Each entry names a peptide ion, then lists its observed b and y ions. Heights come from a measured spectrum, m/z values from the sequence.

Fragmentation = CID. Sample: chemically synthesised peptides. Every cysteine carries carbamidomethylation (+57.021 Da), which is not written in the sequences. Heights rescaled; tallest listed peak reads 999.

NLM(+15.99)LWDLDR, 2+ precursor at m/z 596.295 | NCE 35
175.119 30 y(1)
228.134 110 b(2)
290.146 80 y(2)
375.170 410 b(3)
403.230 100 y(3)
482.731 130 y(7)++
488.254 210 b(4)
518.257 390 y(4)
539.273 160 y(8)++
674.333 200 b(5)
704.336 559 y(5)
789.360 50 b(6)
817.420 999 y(6)
902.444 60 b(7)
964.456 569 y(7)
1017.471 60 b(8)

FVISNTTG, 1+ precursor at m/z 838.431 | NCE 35
247.144 43 b(2)
278.135 22 y(3)
360.228 87 b(3)
392.178 43 y(4)
447.260 76 b(4)
479.210 315 y(5)
561.303 250 b(5)
592.294 478 y(6)
662.351 999 b(6)
691.362 22 y(7)
763.398 640 b(7)

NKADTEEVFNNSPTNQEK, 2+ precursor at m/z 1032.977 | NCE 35
314.182 27 b(3)
404.214 40 y(3)
429.209 146 b(4)
518.257 93 y(4)
530.257 67 b(5)
589.775 27 y(10)++
619.305 40 y(5)
631.786 13 b(11)++
659.299 133 b(6)
675.302 40 b(12)++
703.831 67 y(12)++
716.357 879 y(6)
723.828 27 b(13)++
774.352 93 b(14)++
788.342 213 b(7)
803.389 519 y(7)
876.390 13 y(15)++
887.411 706 b(8)
895.403 40 b(16)++
911.908 13 y(16)++
917.432 293 y(8)
959.924 160 b(17)++
975.956 80 y(17)++
1148.522 186 b(10)
1178.544 999 y(10)
1262.565 253 b(11)
1277.612 400 y(11)
1349.597 413 b(12)
1406.655 320 y(12)
1446.650 13 b(13)
1535.697 107 y(13)
1547.697 13 b(14)
1636.745 266 y(14)
1661.740 53 b(15)
1751.772 107 y(15)
1789.799 80 b(16)
1822.809 93 y(16)

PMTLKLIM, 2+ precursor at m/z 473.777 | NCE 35
150.058 358 y(1)
229.101 234 b(2)
252.664 37 y(4)++
263.142 136 y(2)
286.167 25 b(5)++
309.206 25 y(5)++
330.148 99 b(3)
342.709 148 b(6)++
376.226 173 y(3)
399.251 506 b(7)++
425.250 185 y(7)++
443.232 148 b(4)
504.321 86 y(4)
571.327 136 b(5)
617.405 86 y(5)
684.411 185 b(6)
718.453 999 y(6)
797.495 666 b(7)
849.494 111 y(7)

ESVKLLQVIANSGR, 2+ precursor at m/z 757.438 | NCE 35
319.172 68 y(3)
433.215 159 y(4)
444.245 68 b(4)
504.252 409 y(5)
557.329 182 b(5)
599.867 386 y(11)++
617.337 522 y(6)
649.401 114 y(12)++
670.413 182 b(6)
692.917 136 y(13)++
716.405 454 y(7)
798.472 68 b(7)
844.464 726 y(8)
897.540 114 b(8)
957.548 999 y(9)
1010.624 114 b(9)
1070.632 681 y(10)
1081.662 68 b(10)
1195.704 23 b(11)
1198.727 68 y(11)

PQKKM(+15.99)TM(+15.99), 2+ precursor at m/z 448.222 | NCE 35
166.053 500 y(1)
226.119 624 b(2)
267.101 125 y(2)
335.667 125 y(5)++
354.214 187 b(3)
365.699 187 b(6)++
399.696 999 y(6)++
414.136 187 y(3)
482.309 62 b(4)
542.231 562 y(4)
670.326 999 y(5)
730.392 250 b(6)
798.385 125 y(6)

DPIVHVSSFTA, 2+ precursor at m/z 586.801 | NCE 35
191.103 100 y(2)
326.171 60 b(3)
338.171 30 y(3)
425.239 70 b(4)
480.761 40 y(9)++
491.753 80 b(9)++
512.235 50 y(5)
529.287 120 y(10)++
542.277 999 b(10)++
562.298 80 b(5)
611.304 20 y(6)
661.367 70 b(6)
748.362 190 y(7)
835.431 70 b(8)
847.431 90 y(8)
960.515 30 y(9)
982.499 290 b(9)
1083.547 20 b(10)

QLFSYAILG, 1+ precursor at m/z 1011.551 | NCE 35
389.218 20 b(3)
536.308 20 y(5)
623.340 20 y(6)
639.314 60 b(5)
710.351 210 b(6)
770.408 30 y(7)
823.435 709 b(7)
936.519 999 b(8)

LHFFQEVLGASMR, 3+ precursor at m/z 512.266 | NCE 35
261.129 10 y(5)++
306.159 40 y(2)
317.671 110 y(6)++
337.176 10 b(5)++
367.205 20 y(7)++
393.191 110 y(3)
401.698 30 b(6)++
451.232 470 b(7)++
464.229 140 y(4)
495.755 30 y(9)++
521.250 999 y(5)
536.285 220 b(9)++
571.803 190 b(10)++
615.319 100 b(11)++
634.334 270 y(6)
673.346 20 b(5)
680.840 10 b(12)++
733.403 10 y(7)
802.388 70 b(6)
901.457 280 b(7)

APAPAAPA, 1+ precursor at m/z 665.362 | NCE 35
187.108 60 y(2)
240.134 160 b(3)
258.145 50 y(3)
329.182 30 y(4)
337.187 130 b(4)
408.224 280 b(5)
426.235 909 y(5)
479.261 999 b(6)
497.272 190 y(6)
576.314 410 b(7)
594.325 60 y(7)

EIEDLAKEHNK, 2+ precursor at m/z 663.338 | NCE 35
243.134 90 b(2)
261.156 260 y(2)
363.698 60 y(6)++
372.177 40 b(3)
398.215 310 y(3)
400.213 20 b(7)++
420.240 260 y(7)++
464.735 20 b(8)++
477.754 180 y(8)++
487.203 210 b(4)
527.257 470 y(4)
533.264 480 b(9)++
542.275 490 y(9)++
590.286 999 b(10)++
598.817 280 y(10)++
600.288 180 b(5)
671.325 130 b(6)
726.389 799 y(6)
799.420 70 b(7)
839.473 579 y(7)
928.462 260 b(8)
954.500 400 y(8)
1065.521 460 b(9)
1083.543 400 y(9)
1179.564 210 b(10)
1196.627 20 y(10)

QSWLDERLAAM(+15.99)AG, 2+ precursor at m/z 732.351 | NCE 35
294.112 209 y(3)
365.149 279 y(4)
402.177 116 b(3)
436.186 70 y(5)
475.224 23 y(9)++
514.762 70 b(8)++
515.261 116 b(4)
531.766 46 y(10)++
549.270 139 y(6)
550.280 46 b(9)++
585.799 139 b(10)++
624.806 116 y(11)++
630.288 186 b(5)
659.316 999 b(11)++
668.322 163 y(12)++
694.835 651 b(12)++
705.371 511 y(7)
759.331 93 b(6)
834.414 325 y(8)
915.432 116 b(7)
949.441 395 y(9)
1028.516 209 b(8)
1062.525 279 y(10)
1099.553 697 b(9)
1170.590 372 b(10)
1248.604 139 y(11)
1335.636 23 y(12)

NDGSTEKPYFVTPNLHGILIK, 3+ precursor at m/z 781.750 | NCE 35
230.077 20 b(2)
260.197 20 y(2)
287.099 10 b(3)
340.726 20 y(6)++
373.281 50 y(3)
374.131 30 b(4)
454.290 30 y(8)++
486.365 20 y(4)
502.816 639 y(9)++
543.386 130 y(5)
553.340 330 y(10)++
570.254 70 b(10)++
602.874 80 y(11)++
604.221 90 b(6)
619.788 90 b(11)++
670.312 200 b(12)++
676.408 70 y(12)++
680.445 190 y(6)
718.838 60 b(13)++
732.316 40 b(7)
757.940 20 y(13)++
775.860 50 b(14)++
793.529 60 y(7)
806.466 120 y(14)++
832.402 40 b(15)++
870.514 110 y(15)++
900.931 90 b(16)++
907.572 90 y(8)
929.442 40 b(17)++
935.035 90 y(16)++
985.984 280 b(18)++
992.432 70 b(9)
1004.625 999 y(9)
1029.075 50 y(18)++
1042.526 200 b(19)++
1057.586 220 y(19)++
1099.068 300 b(20)++
1105.673 280 y(10)
1115.099 20 y(20)++
1139.500 170 b(10)
1204.741 70 y(11)
1238.569 160 b(11)
1339.616 230 b(12)
1351.810 20 y(12)